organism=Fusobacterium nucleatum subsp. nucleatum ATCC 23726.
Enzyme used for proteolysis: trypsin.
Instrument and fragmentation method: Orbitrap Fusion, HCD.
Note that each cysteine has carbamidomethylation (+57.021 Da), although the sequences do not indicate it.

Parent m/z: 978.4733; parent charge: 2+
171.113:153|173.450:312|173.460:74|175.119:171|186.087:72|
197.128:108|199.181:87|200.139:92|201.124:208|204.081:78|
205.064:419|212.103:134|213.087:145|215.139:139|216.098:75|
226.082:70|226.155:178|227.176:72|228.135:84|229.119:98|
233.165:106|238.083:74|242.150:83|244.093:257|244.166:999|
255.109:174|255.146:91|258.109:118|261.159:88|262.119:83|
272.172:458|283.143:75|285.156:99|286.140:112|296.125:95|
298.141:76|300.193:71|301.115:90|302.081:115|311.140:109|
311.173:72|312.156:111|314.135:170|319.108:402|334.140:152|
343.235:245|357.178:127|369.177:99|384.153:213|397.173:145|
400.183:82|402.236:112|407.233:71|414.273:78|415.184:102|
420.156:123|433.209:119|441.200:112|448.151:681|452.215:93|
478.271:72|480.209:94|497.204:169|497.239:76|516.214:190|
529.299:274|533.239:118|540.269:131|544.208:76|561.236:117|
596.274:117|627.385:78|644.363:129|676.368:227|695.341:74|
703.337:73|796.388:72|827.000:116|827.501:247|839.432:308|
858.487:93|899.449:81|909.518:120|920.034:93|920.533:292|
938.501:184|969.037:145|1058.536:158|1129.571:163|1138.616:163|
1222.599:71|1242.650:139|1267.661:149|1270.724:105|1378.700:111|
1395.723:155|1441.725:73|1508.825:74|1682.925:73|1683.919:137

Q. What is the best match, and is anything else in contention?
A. M[+15.9949]GNEIQESLVYFGEVPK
Est. probability: 0.99

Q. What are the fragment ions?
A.
244.166: y2
343.235: y3
529.299: y5
676.368: y6
839.432: y7
938.501: y8
1138.616: y10
1267.661: y11
1395.723: y12
205.064: b2
319.108: b3
448.151: b4
561.236: b5
226.155: y2-H2O
1378.700: y12-NH3
255.109: b3-CH4SO
302.081: b3-NH3
384.153: b4-CH4SO
497.239: b5-CH4SO
544.208: b5-NH3
420.156: a4
533.239: a5
286.140: internal GEV
300.193: internal SLV
301.115: internal GNE
334.140: internal FGE
357.178: internal NEI
433.209: internal FGEV
497.204: internal YFGE
Probable co-eluting peptide: TPDTIVAVRPLSEGVIADYDITEAM[+15.9949]IK [z=3] - b3 314.135, y3 407.233, b4 415.184, y4 478.271